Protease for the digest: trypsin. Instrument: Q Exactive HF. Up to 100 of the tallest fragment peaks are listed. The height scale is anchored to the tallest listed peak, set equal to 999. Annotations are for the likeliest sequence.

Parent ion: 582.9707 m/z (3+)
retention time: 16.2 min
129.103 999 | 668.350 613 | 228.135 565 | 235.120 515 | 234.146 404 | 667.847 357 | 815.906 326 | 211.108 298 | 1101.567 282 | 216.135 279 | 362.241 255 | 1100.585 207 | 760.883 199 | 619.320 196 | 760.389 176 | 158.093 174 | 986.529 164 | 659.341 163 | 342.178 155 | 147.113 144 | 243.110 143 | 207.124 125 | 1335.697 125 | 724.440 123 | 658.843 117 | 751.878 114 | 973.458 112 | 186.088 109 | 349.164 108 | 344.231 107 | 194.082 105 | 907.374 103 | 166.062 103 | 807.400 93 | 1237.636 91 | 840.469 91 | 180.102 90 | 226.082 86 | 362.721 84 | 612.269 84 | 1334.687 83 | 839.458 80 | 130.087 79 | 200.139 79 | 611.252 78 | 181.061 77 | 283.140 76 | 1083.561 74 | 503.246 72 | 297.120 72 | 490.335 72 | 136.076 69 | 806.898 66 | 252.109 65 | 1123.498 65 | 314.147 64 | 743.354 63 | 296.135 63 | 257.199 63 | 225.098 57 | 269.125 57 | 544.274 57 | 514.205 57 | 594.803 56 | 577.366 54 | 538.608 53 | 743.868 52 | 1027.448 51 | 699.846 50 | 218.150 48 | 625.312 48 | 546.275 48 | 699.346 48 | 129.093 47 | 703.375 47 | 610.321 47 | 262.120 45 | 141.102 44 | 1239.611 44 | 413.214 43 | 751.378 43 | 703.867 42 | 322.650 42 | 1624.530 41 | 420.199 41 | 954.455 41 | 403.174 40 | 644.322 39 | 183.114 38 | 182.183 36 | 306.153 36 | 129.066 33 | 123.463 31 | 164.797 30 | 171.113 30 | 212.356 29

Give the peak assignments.
147.113 -> y1, 234.146 -> y2, 362.241 -> y3, 490.335 -> y4, 577.366 -> y5, 724.440 -> y6, 362.721 -> y6^2, 839.458 -> y7, 986.529 -> y8, 1100.585 -> y9, 1237.636 -> y10, 619.320 -> y10^2, 1334.687 -> y11, 667.847 -> y11^2, 760.389 -> y13^2, 228.135 -> b2, 342.178 -> b3, 413.214 -> b4, 129.103 -> y1-18, 130.087 -> y1-17, 216.135 -> y2-18, 344.231 -> y3-18, 610.321 -> y10-18^2, 658.843 -> y11-18^2, 659.341 -> y11-17^2, 751.378 -> y13-18^2, 751.878 -> y13-17^2, 815.906 -> y14-17^2, 211.108 -> b2-17, 743.354 -> b7-18, 200.139 -> a2, 158.093 -> internal-NA-28, 186.088 -> internal-NA, 207.124 -> internal-PH-28, 235.120 -> internal-PH, 243.110 -> internal-QN, 252.109 -> internal-HN, 257.199 -> internal-KK, 262.120 -> internal-NF, 283.140 -> internal-NAP, 314.147 -> internal-QNA, 349.164 -> internal-PHN, 420.199 -> internal-NAPH, 514.205 -> internal-HNFD, 1335.697 -> y11 M+1

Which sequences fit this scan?
VQNAPHNFDFSKKSK 0.99